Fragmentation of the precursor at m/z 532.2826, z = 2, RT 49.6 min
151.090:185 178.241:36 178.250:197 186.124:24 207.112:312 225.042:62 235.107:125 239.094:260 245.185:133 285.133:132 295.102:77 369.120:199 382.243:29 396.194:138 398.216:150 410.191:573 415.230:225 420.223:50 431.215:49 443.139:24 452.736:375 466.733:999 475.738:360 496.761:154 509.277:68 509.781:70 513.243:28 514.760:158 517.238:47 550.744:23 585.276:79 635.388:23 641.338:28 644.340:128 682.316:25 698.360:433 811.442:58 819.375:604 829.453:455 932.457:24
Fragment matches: 245.19 = y2 +LI | 382.24 = y3 +H | 644.34 = y5 +DF | 829.45 = y7 +GK | 415.23 = y7^2+ | 496.76 = y8^2+ +Y | 235.11 = b2 +AY | 420.22 = b4 +GK | 682.32 = b6 +DF | 819.38 = b7 +H | 410.19 = b7^2+ | 932.46 = b8 +L | 466.73 = b8^2+ | 811.44 = y7-18 | 517.24 = b5-18 | 207.11 = a2 | 186.12 = int GK | 285.13 = int FH | 398.22 = int FHL | 513.24 = int DFHL
Matches: {"AYGKDFHLI": "99%"}
Explained intensity: 60% | Bond coverage: 6 of 8 | Protein's organism: Homo sapiens | Stretches of unproven order: G3-K4, D5-F6

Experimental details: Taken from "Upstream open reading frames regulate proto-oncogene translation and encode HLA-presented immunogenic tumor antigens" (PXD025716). The sample was taken from Homo sapiens. The samples were not digested with a protease. Fragmentation by CID.